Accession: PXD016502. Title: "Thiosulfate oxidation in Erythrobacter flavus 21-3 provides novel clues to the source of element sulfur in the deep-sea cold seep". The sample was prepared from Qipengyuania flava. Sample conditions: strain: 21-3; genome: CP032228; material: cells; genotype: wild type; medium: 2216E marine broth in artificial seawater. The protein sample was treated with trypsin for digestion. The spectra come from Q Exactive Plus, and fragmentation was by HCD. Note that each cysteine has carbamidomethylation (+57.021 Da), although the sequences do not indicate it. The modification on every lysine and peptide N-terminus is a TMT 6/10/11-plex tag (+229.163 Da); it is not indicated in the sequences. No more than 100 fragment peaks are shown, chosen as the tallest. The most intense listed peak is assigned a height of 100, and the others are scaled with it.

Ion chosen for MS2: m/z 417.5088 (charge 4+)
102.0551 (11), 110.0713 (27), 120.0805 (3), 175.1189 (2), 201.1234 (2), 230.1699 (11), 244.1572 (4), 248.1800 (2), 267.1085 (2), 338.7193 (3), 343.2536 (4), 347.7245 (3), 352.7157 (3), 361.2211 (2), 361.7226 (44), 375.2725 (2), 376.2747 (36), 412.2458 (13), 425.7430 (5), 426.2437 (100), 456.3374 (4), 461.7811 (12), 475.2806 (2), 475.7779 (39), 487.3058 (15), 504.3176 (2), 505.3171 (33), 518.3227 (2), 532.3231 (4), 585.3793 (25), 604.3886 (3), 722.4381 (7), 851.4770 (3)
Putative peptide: LLEHEVIVEK
Confidence: 99%
Modified residues: only the fixed ones
Chemical formula: C71[13C]8H133N15[15N]2O21
Calculated mass: 1666.0071 Da
Precursor error: -0.6 ppm
Explained intensity: 88%
Protein: Translation initiation factor IF-2 (infB, A0A5P6NE45)
Protein positions: 472-481
Taxon: Qipengyuania flava
Precursor neutral mass: 1666.006 Da
Order not shown by the fragments: none
Marked peaks: 376.2747: y1, 505.3171: y2, 604.3886: y3, 343.2536: b1, 456.3374: b2, 585.3793: b3, 722.4381: b4, 361.7226: b4++, 851.4770: b5, 426.2437: b5++, 475.7779: b6++, 532.3231: b7++, 487.3058: y2-H2O, 244.1572: y2-H2O++, 352.7157: b4-H2O++, 267.1085: internal EH, 102.0551: Imm-E, 110.0713: Imm-H, 230.1699: tag ion